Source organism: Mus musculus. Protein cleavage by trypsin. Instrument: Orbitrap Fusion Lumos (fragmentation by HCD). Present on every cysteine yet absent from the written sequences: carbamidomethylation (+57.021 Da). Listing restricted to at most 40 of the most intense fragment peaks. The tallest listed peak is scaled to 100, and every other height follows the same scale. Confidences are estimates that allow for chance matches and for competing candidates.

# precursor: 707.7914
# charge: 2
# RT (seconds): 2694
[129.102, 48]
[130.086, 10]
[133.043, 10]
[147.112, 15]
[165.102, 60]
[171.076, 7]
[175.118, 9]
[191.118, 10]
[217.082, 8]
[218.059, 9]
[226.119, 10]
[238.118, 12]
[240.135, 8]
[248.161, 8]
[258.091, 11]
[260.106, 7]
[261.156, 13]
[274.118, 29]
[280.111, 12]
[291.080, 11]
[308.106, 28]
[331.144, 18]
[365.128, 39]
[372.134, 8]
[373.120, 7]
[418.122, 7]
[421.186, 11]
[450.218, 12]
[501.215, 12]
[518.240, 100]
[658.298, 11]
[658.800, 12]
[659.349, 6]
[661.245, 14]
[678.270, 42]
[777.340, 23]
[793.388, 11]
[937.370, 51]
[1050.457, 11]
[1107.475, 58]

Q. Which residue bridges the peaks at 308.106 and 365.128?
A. The peaks are 57.022 apart, matching glycine (G) with residue mass 57.021.

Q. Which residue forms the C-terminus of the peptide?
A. K, lysine.

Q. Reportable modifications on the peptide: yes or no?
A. No modification to report.

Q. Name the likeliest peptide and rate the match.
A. FCGLCVCPCNK
Match confidence: very strong, 99%

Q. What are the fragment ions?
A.
- y1, 147.112
- y2, 261.156
- y3, 421.186
- y4, 518.240
- y5, 678.270
- y6, 777.340
- y7, 937.370
- y8, 1050.457
- y9, 1107.475
- b2, 308.106
- b3, 365.128
- y1-18, 129.102
- y1-17, 130.086
- y4-17, 501.215
- y5-17, 661.245
- a2, 280.111
- internal CG, 218.059
- internal CP, 258.091
- internal CV, 260.106
- internal CGL, 331.144
- internal PCN, 372.134
- internal CPC, 418.122
- imm. C(cam), 133.043